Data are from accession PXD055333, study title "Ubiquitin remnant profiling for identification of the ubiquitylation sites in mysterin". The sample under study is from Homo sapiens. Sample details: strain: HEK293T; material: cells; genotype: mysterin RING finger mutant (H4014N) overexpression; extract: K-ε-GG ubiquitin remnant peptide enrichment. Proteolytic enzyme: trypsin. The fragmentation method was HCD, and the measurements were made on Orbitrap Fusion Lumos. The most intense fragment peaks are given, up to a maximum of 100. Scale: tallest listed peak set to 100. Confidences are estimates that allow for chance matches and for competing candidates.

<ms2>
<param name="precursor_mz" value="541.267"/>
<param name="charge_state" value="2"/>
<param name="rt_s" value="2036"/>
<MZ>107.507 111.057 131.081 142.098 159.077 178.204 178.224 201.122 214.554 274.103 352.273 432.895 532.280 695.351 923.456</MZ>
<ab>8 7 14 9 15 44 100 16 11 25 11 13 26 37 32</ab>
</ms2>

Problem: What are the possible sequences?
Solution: SADLYK[GG]DR [firm, 99%]

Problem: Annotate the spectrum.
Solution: 695.35 y4 | 923.46 y6 | 532.28 y3 | 274.10 b3 | 159.08 b2 | 131.08 a2

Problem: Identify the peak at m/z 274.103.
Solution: The identity of the m/z 274.103 peak is b3: the first 3 residues (SAD), charge 1+.

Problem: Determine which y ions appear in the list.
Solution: y3, y4 and y6.